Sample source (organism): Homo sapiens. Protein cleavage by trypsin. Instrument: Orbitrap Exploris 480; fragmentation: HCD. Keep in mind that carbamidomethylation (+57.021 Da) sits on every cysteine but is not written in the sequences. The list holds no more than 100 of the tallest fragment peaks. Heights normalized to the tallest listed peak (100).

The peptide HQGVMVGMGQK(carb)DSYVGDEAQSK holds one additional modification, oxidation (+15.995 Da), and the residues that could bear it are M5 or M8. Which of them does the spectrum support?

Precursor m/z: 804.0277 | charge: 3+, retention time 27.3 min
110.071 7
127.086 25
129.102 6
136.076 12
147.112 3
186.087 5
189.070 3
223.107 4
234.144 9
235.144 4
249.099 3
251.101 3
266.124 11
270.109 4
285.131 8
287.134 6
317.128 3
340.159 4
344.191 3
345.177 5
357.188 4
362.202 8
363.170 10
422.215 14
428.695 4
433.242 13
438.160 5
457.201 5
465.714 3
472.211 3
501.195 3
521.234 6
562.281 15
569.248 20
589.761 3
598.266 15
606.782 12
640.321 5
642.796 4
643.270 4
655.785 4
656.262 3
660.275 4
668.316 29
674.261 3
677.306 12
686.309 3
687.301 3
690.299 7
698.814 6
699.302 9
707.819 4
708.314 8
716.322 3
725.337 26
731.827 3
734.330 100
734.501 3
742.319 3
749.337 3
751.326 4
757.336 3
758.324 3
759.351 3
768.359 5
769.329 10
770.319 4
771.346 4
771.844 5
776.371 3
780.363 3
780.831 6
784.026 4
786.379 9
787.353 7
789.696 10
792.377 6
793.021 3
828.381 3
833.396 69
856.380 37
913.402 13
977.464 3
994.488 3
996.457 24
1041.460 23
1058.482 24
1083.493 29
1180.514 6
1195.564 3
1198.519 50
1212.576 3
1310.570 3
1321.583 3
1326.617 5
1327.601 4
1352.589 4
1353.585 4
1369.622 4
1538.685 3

The modification is on M5: HQGVM(ox)VGMGQK(carb)DSYVGDEAQSK. A fit to b(5) at 569.248, b(6) at 668.316 and b(7) at 725.337 is obtained with M5 and not with M8.

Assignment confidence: 0.90
Explained peaks:
m/z 110.07: H immonium
m/z 129.10: y(1)-H2O
m/z 136.08: Y immonium
m/z 147.11: y(1)
m/z 186.09: internal QG
m/z 189.07: internal GM
m/z 223.11: internal SY-CO
m/z 234.14: y(2)
m/z 249.10: b(2)-NH3
m/z 251.10: internal SY
m/z 266.12: b(2)
m/z 285.13: b(5)^2
m/z 287.13: internal K(carb)D
m/z 317.13: internal MGQ
m/z 344.19: y(3)-H2O
m/z 345.18: y(3)-NH3
m/z 357.19: internal GQK(carb)
m/z 362.20: y(3)
m/z 363.17: b(7)^2
m/z 422.22: b(4)
m/z 428.70: b(8)^2
m/z 433.24: y(4)
m/z 457.20: b(9)^2
m/z 472.21: internal GQK(carb)D
m/z 521.23: b(10)^2
m/z 562.28: y(5)
m/z 569.25: b(5)
m/z 598.27: b(11)-NH3^2
m/z 606.78: b(11)^2
m/z 640.32: a(6)
m/z 655.79: b(12)-NH3^2
m/z 660.28: y(6)-NH3
m/z 668.32: b(6)
m/z 677.31: y(6)
m/z 698.81: b(13)-H2O^2
m/z 699.30: b(13)-NH3^2
m/z 707.82: b(13)^2
m/z 708.31: b(7)-NH3
m/z 716.32: y(7)-H2O
m/z 725.34: b(7)
m/z 734.33: y(7)
m/z 749.34: y(13)^2
m/z 769.33: y(14)-NH3^2
m/z 780.83: b(14)-NH3^2
m/z 792.38: b(8)-CH4SO
m/z 828.38: a(8)
m/z 833.40: y(8)
m/z 856.38: b(8)
m/z 913.40: b(9)
m/z 977.46: b(10)-CH4SO
m/z 996.46: y(9)
m/z 1041.46: b(10)
m/z 1083.49: y(10)
m/z 1180.51: y(11)-H2O
m/z 1198.52: y(11)
m/z 1212.58: b(11)
m/z 1310.57: b(12)-NH3
m/z 1327.60: b(12)
m/z 1352.59: y(12)-NH3
m/z 1353.59: y(12)-NH3+i
m/z 1369.62: y(12)